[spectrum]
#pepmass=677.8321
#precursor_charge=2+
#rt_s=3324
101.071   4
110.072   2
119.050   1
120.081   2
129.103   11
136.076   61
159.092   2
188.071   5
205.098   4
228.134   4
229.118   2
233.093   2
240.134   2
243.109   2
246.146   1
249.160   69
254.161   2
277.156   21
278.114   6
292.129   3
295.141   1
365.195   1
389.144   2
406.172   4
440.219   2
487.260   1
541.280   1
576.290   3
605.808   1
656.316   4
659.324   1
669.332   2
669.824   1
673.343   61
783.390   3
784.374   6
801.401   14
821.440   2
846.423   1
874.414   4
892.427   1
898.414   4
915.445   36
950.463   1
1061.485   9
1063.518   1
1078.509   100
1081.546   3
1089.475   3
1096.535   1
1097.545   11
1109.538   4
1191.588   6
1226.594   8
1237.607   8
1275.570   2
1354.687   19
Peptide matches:
- YIYNQPRQSW (99%)
Modified residues: none; Formula: C63H87N17O17; Theoretical neutral mass: 1353.6466 Da; Matched intensity: 79%; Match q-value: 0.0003; Protein: Ubiquitin carboxyl-terminal hydrolase 28 (USP28, Q96RU2); Neutral mass: 1353.650 Da; Order not shown by the fragments: R7-Q8
Fragment ions: 205.098 -> y1; 292.129 -> y2; 576.290 -> y4; 673.343 -> y5; 801.401 -> y6; 915.445 -> y7; 1078.509 -> y8; 1191.588 -> y9; 277.156 -> b2; 440.219 -> b3; 656.316 -> y5-NH3; 783.390 -> y6-H2O; 784.374 -> y6-NH3; 898.414 -> y7-NH3; 1061.485 -> y8-NH3; 249.160 -> a2; 243.109 -> int NQ; 254.161 -> int PR; 278.114 -> int YN; 406.172 -> int YNQ; 101.071 -> imm. Q; 136.076 -> imm. Y; 159.092 -> imm. W

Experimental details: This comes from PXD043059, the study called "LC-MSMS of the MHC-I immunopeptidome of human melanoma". The origin of the sample is Homo sapiens. The sample: extract: MHC class I immunoprecipitated peptides. Enzyme field: none; sample not digested. Analysis was carried out on orbitrap.